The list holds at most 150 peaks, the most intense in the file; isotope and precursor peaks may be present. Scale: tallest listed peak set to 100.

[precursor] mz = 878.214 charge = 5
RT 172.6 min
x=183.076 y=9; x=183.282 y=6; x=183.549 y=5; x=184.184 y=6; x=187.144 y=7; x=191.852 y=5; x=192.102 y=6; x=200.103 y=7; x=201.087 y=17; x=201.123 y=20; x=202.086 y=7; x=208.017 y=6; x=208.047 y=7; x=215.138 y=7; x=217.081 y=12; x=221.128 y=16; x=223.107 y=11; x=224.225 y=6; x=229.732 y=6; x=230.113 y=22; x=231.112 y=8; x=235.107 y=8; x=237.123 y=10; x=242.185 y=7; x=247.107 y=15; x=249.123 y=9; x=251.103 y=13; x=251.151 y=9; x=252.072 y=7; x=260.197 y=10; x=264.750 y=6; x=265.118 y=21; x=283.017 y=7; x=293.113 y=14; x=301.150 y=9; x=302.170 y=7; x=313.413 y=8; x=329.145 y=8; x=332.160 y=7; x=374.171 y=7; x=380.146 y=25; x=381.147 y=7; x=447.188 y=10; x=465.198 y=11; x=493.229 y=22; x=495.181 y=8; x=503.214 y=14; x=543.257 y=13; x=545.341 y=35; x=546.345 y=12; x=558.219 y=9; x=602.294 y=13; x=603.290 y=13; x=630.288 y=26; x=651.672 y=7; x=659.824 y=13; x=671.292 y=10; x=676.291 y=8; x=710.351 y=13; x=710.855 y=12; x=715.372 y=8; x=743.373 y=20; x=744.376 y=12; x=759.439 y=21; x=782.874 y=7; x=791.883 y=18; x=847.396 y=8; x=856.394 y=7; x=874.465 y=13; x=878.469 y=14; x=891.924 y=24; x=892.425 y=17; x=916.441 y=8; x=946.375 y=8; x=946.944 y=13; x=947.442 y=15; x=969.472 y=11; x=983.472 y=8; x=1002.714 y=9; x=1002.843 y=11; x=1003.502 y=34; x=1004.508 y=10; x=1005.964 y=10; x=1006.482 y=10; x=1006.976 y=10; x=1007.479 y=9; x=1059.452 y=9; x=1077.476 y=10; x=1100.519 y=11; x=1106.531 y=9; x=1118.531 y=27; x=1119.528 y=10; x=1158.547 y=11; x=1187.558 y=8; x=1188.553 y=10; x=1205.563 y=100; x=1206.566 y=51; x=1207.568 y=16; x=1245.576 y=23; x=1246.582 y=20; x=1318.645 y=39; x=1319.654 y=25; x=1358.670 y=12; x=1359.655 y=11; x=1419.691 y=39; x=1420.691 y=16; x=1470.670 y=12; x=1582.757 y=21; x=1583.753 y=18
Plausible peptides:
- ISYEIHPEFELKDFSEYTFTQAEYTISDEDVDREIK (0.98)
Chemical formula: C198H288N44O69
From protein: Trigger factor (tig, Q8KB57)
Position in protein: 106-141
Taxon: Chlorobaculum tepidum
Measured neutral mass: 4386.034 Da
Order not fixed by the main ion series: I1-S2, Y3-E4, I5-H6, P7-E8, F9-E10, K12-F19, T20-Q21, V31-D32, R33-E34, I35-K36
Ion assignments: AE-H2O internal 183.076, TI-CO internal 187.144, QA internal 200.103, AE internal 201.087, b2+ 201.123, TI internal 215.138, SE internal 217.081, TF-CO internal 221.128, SY-CO internal 223.107, TQ internal 230.113, TF-H2O internal 231.112, FS internal 235.107, YT-CO internal 237.123, y2-H2O+ 242.185, YT-H2O internal 247.107, TF internal 249.123, SY internal 251.103, IH internal 251.151, y2+ 260.197, YT internal 265.118, YE internal 293.113, TQA internal 301.150, TIS internal 302.170, QAE internal 329.145, PEF internal 374.171, SYE internal 380.146, SYE internal iso1 381.147, AEYT internal 465.198, b4+ 493.229, PEFE internal 503.214, YEIH internal 543.257, y4+ 545.341, y4+ iso1 546.345, y10++ 603.290, y11++ 659.824, y12++ 710.351, y12++ iso1 710.855, a6+ 715.372, b6+ 743.373, b6+ iso1 744.376, y6+ 759.439, y13-H2O++ 782.874, y13++ 791.883, y14-H2O++ 847.396, y14++ 856.394, y7+ 874.465, y15++ 891.924, y15++ iso1 892.425, y16-H2O++ 946.944, y16-H2O++ iso1 947.442, b8+ 969.472, y8+ 1003.502, y8+ iso1 1004.508, y17++ 1006.482, y17++ iso1 1006.976, y17++ iso2 1007.479, y9-H2O+ 1100.519, y9+ 1118.531, y9+ iso1 1119.528, y10-H2O+ 1187.558, b19++ 1188.553, y10+ 1205.563, y10+ iso1 1206.566, y10+ iso2 1207.568, b10+ 1245.576, b10+ iso1 1246.582, y11+ 1318.645, y11+ iso1 1319.654, b11+ 1358.670, y12+ 1419.691, y12+ iso1 1420.691, y13+ 1582.757, y13+ iso1 1583.753

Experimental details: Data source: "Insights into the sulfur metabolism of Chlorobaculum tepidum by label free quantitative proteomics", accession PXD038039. Taxon: Chlorobaculum tepidum TLS. The sample: material: whole cell lysate; time: 20 hours post incubation. Protein digestion was performed with trypsin. Fragmentation technique: HCD.